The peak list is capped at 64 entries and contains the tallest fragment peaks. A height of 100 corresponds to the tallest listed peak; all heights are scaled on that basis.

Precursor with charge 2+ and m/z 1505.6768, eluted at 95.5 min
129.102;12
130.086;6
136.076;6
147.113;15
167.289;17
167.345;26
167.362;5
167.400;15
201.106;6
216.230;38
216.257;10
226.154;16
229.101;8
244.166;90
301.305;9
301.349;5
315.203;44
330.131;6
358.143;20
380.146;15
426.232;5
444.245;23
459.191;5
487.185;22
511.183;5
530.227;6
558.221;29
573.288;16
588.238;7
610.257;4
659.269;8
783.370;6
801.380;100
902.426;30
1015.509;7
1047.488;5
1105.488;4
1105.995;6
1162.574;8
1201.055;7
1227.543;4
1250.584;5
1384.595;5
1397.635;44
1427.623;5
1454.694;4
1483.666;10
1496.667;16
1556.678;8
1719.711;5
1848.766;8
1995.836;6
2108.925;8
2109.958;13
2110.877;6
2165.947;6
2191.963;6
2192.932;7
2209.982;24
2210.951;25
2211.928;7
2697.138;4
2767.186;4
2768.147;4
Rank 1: TDYMVGSYGPRAEEYEFLTPMEEAPK (confident, 99%)
Modified residues: none
Theoretical neutral mass: 3009.3412 Da
Matched intensity: 75%
Backbone bonds with an ion: 18 of 25
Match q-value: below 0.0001
Protein: Rho GDP-dissociation inhibitor 1 (Arhgdia, Q99PT1)
Taxon: Mus musculus
Measured neutral mass: 3009.339 Da
Order not shown by the fragments: T1-D2, G6-Y8, G9-R11, A12-E13, P20-M21
Peak labels:
147.113,y1
244.166,y2
315.203,y3
444.245,y4
573.288,y5
801.380,y7
902.426,y8
1015.509,y9
1162.574,y10
1454.694,y12
1047.488,y18²⁺
1201.055,y21²⁺
1250.584,y22²⁺
1397.635,y24²⁺
380.146,b3
511.183,b4
610.257,b5
1227.543,b11
1427.623,b13
1556.678,b14
1719.711,b15
1848.766,b16
1995.836,b17
2108.925,b18
2209.982,b19
1105.488,b19²⁺
2767.186,b24
129.102,y1-H2O
130.086,y1-NH3
226.154,y2-H2O
426.232,y4-H2O
783.370,y7-H2O
2191.963,b19-H2O
2192.932,b19-NH3
1496.667,prec-H2O²⁺
201.106,internal-PM-CO
229.101,internal-PM
330.131,internal-AEE
358.143,internal-PME
459.191,internal-TPME
487.185,internal-PMEE
558.221,internal-PMEEA
136.076,immonium Y
1105.995,b19²⁺ M+1

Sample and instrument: Sample organism: Mus musculus. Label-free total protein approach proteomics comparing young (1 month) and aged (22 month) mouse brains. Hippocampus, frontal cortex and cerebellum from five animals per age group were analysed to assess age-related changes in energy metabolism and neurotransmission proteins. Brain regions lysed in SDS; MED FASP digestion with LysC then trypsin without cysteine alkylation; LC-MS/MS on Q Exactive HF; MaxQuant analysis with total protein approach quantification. Sample conditions: strain: C57BL/10J; extract: SDS lysate, MED FASP LysC and trypsin digest. Protein digestion was performed with trypsin. Instrument: Q Exactive HF; fragmentation: HCD.